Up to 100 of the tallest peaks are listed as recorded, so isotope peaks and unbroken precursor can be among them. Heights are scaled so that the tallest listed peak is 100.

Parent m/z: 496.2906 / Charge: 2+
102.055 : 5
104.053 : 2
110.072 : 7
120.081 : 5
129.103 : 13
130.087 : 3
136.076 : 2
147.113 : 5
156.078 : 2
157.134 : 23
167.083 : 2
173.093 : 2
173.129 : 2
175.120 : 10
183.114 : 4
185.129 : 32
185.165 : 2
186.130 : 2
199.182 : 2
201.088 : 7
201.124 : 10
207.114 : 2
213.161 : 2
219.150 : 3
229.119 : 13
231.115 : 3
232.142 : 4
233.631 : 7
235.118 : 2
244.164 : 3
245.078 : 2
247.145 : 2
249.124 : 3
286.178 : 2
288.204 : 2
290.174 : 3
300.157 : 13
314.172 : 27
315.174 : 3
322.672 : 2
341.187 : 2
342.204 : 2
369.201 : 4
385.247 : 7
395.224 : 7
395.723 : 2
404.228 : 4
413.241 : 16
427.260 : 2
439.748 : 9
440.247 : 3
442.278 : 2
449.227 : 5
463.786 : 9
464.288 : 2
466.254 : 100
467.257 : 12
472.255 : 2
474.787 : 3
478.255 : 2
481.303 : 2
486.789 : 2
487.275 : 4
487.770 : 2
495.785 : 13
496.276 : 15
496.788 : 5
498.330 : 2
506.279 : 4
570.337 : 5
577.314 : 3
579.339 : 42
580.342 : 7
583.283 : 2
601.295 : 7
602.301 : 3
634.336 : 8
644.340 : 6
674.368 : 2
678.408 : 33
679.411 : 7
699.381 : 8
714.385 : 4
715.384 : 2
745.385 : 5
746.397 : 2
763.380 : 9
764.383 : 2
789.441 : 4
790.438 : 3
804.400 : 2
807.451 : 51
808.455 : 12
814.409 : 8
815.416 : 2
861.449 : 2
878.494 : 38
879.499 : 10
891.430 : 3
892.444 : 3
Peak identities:
m/z 175.12: y(1) +R
m/z 232.14: y(2) +G
m/z 369.20: y(3) +H
m/z 466.25: y(4) +P
m/z 233.63: y(4)++
m/z 579.34: y(5) +L
m/z 290.17: y(5)++
m/z 678.41: y(6) +V
m/z 807.45: y(7) +E
m/z 404.23: y(7)++
m/z 878.49: y(8) +A
m/z 439.75: y(8)++
m/z 185.13: b(2) +IA
m/z 314.17: b(3) +E
m/z 413.24: b(4) +V
m/z 449.23: y(4)-NH3
m/z 789.44: y(7)-H2O
m/z 157.13: a(2)
m/z 286.18: a(3)
m/z 385.25: a(4)
m/z 173.09: int AE-CO
m/z 185.17: int VL-CO
m/z 201.09: int AE
m/z 201.12: int EV-CO
m/z 213.16: int VL
m/z 229.12: int EV
m/z 235.12: int PH
m/z 300.16: int AEV
m/z 342.20: int EVL
m/z 102.06: Imm-E
m/z 110.07: Imm-H
m/z 186.13: b(2) M+1
m/z 315.17: b(3) M+1
m/z 440.25: y(8)++ M+1
m/z 467.26: y(4) M+1
m/z 580.34: y(5) M+1
m/z 679.41: y(6) M+1
m/z 790.44: y(7)-H2O M+1
m/z 808.46: y(7) M+1
m/z 879.50: y(8) M+1
Leading candidate: IAEVLPHGR 0.99
Formula: C44H74N14O12 | Theoretical neutral mass: 990.5611 Da | Error: +5.6 ppm | Protein: Diaminopimelate decarboxylase (lysA-1, Q72BI9)

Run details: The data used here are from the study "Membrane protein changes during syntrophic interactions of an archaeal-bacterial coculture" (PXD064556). Species listed for the study: Nitratidesulfovibrio vulgaris str. Hildenborough and Methanococcus maripaludis S2. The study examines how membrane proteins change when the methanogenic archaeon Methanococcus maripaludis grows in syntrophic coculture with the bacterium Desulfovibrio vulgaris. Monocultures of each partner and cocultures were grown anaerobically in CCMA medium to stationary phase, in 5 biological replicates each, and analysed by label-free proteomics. Experimental condition: material: whole cells; medium: CCMA medium, anaerobic, 37 °C; time: stationary phase. Digest: trypsin. MS/MS on Orbitrap Exploris 480, fragmentation by HCD.